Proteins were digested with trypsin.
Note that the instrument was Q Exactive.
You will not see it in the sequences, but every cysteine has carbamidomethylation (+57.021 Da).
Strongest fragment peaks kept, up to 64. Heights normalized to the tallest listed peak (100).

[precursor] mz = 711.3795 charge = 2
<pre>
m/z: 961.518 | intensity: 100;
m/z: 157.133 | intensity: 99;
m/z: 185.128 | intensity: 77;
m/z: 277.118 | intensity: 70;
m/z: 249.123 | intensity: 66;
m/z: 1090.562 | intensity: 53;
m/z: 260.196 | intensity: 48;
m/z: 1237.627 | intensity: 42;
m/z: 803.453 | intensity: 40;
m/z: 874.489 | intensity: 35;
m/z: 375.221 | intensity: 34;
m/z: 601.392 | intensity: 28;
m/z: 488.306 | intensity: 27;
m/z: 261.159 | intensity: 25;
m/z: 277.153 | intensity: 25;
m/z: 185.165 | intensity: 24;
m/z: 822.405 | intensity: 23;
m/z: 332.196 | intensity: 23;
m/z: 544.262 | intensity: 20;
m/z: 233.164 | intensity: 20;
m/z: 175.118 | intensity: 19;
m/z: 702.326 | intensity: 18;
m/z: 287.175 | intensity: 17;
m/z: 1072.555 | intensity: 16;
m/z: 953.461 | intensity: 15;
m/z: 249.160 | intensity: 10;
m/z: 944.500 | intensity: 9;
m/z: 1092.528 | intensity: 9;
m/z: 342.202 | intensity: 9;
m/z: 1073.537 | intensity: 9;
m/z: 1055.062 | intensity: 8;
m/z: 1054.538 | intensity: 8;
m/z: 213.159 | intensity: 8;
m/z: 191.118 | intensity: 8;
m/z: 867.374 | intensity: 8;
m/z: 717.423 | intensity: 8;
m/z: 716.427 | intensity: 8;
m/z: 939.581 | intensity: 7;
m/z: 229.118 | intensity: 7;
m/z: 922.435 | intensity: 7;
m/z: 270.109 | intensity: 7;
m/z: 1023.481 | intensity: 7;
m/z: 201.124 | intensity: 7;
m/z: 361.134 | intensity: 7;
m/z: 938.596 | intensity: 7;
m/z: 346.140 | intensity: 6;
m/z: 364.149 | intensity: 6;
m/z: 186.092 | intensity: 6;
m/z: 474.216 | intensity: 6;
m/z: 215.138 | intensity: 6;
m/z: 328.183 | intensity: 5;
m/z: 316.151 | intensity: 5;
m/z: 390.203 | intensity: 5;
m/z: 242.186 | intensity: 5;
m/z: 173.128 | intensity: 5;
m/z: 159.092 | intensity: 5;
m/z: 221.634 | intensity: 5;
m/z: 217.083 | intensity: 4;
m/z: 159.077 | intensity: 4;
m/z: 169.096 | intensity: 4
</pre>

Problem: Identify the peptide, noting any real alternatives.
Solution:
1. ALFESASDLLDLK	0.99

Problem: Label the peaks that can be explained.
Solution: 157.133: a2+ | 159.077: internal-SA | 185.128: b2+ | 201.124: internal-DL-CO | 217.083: internal-ES | 229.118: internal-DL | 233.164: internal-LF-CO | 242.186: y2-H2O+ | 249.123: internal-FE-CO | 260.196: y2+ | 261.159: internal-LF | 277.118: internal-FE | 316.151: internal-SDL | 332.196: b3+ | 342.202: internal-DLL | 346.140: internal-FES-H2O | 361.134: internal-SASD | 364.149: internal-FES | 375.221: y3+ | 390.203: internal-LFE | 488.306: y4+ | 601.392: y5+ | 716.427: y6+ | 803.453: y7+ | 874.489: y8+ | 944.500: y9-NH3+ | 961.518: y9+ | 1072.555: y10-H2O+ | 1073.537: y10-NH3+ | 1090.562: y10+ | 1237.627: y11+

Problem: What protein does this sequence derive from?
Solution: Chemotaxis protein CheA (chpA, Q9I696), residues 1947 to 1959.

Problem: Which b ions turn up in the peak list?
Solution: b2 and b3.

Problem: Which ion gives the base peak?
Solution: mz=961.518; ion=y9+; description=the last 9 residues (SASDLLDLK), charge 1+

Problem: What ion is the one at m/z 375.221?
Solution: m/z 375.221, ion y3+, the last 3 residues (DLK), charge 1+.